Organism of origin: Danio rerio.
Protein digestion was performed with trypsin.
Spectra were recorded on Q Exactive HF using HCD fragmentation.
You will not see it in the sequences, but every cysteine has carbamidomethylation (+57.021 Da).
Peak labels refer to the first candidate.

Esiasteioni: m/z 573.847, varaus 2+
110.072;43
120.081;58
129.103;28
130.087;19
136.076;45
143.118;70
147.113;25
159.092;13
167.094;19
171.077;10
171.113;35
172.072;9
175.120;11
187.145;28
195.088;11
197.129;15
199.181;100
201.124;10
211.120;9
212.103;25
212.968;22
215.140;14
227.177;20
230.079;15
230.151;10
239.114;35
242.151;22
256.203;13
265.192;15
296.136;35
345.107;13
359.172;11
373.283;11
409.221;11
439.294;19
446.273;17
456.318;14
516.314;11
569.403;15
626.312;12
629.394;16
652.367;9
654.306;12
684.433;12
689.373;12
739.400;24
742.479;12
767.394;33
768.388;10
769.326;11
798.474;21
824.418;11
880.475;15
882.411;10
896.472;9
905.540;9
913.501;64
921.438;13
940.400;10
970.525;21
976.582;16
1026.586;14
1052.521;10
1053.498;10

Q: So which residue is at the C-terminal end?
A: Lysine (K).

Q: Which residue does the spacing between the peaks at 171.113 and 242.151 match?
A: The spacing of 71.038 matches alanine (A), whose residue mass is 71.037.

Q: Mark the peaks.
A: 129.103 y(1)-H2O+, 130.087 y(1)-NH3+, 136.076 imm. Y, 143.118 a(2)+, 147.113 y(1)+, 171.113 b(2)+, 242.151 b(3)+, 516.314 y(6)+, 629.394 y(7)+, 742.479 y(8)+, 905.540 y(9)+, 976.582 y(10)+

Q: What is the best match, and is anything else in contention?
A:
#1 VAAYLLAALGGK	99%

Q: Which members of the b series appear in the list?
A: b2 and b3.